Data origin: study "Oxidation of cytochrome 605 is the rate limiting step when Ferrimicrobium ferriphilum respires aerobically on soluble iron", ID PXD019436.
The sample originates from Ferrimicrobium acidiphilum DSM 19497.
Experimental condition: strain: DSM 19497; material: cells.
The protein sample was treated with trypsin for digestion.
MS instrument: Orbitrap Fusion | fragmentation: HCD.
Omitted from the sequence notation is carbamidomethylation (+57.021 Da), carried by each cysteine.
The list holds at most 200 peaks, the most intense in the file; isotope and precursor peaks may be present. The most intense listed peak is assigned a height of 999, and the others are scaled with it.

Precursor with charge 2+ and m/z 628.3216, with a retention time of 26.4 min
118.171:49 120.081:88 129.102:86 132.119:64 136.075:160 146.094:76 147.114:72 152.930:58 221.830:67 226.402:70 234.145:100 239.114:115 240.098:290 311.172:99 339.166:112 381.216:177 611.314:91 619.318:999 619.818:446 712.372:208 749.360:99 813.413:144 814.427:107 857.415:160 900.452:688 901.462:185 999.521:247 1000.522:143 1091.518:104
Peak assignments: 147.114 y1 +K, 234.145 y2 +S, 381.216 y3 +F, 611.314 y5 +MV, 712.372 y6 +T, 813.413 y7 +T, 900.452 y8 +S, 999.521 y9 +V, 129.102 y1-H2O, 239.114 b2-H2O, 240.098 b2-NH3, 339.166 b3-NH3, 857.415 b8-H2O, 1091.518 b10-H2O, 619.318 precursor-H2O++, 120.081 immonium F, 619.818 precursor-H2O++ M+1, 901.462 y8 M+1, 1000.522 y9 M+1
Ranked matches:
  QQVSTTMVFSK, probability 0.99
Chemical formula: C54H90N14O18S
Theoretical neutral mass: 1254.6278 Da
Error: +0.7 ppm
Cleavages seen: 8 of 10
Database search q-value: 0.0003
Protein match: Pyruvate dehydrogenase E1 component (aceE, A0A0D8FY29)
Protein positions: 548-558
Order taken from the database: M7-V8